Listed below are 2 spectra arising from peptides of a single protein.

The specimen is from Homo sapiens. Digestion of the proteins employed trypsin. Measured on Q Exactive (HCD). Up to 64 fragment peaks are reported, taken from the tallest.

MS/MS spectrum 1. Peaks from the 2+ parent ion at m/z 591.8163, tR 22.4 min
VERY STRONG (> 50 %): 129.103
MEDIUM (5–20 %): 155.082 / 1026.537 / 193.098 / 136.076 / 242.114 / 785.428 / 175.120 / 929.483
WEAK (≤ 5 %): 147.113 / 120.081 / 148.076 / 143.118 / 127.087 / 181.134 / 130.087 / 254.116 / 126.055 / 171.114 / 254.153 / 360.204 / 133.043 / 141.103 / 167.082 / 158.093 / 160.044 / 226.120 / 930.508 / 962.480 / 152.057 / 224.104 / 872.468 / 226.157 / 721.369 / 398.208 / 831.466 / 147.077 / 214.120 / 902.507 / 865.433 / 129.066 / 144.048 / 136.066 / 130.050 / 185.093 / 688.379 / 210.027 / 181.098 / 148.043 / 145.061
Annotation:
175.120 y1
360.204 y3
688.379 y6
785.428 y7
872.468 y8
929.483 y9
1026.537 y10
254.153 b2
398.208 b4
158.093 y1-NH3
129.103 a1
226.157 a2
127.087 int(PG-CO)
145.061 int(GS)
155.082 int(PG)
167.082 int(SP-H2O)
185.093 int(SP)
224.104 int(PGS-H2O)
242.114 int(PGS)
Peptide call: (+57.02)-VPGSPTNLANR
Confidence: highly likely

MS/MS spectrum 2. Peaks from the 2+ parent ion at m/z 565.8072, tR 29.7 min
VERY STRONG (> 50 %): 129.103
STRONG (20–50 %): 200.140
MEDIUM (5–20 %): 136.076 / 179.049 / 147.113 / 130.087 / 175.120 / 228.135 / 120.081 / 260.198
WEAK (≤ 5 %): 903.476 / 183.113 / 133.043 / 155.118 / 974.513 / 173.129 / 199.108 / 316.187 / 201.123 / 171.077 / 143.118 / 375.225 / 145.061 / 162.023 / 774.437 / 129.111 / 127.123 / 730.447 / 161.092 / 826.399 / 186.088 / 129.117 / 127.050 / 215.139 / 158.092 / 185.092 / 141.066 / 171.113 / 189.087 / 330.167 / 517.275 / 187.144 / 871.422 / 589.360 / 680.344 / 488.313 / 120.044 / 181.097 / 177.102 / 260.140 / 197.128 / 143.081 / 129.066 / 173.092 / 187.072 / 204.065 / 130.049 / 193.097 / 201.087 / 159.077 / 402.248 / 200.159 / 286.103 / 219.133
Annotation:
147.113 y1
260.198 y2
375.225 y3
488.313 y4
589.360 y5
774.437 y7
903.476 y8
974.513 y9
228.135 b2
871.422 b8
130.087 y1-NH3
129.103 a1
200.140 a2
158.092 int(GQ-CO)
159.077 int(EG-CO)
173.092 int(AE-CO)
186.088 int(GQ)
187.072 int(EG)
187.144 int(TL-CO)
197.128 int(TL-H2O)
201.087 int(AE)
215.139 int(TL)
330.167 int(TLD)
Peptide call: (+57.02)-VAEGQTLDLK
Confidence: highly likely

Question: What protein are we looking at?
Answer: Basement membrane-specific heparan sulfate proteoglycan core protein (HSPG2, P98160).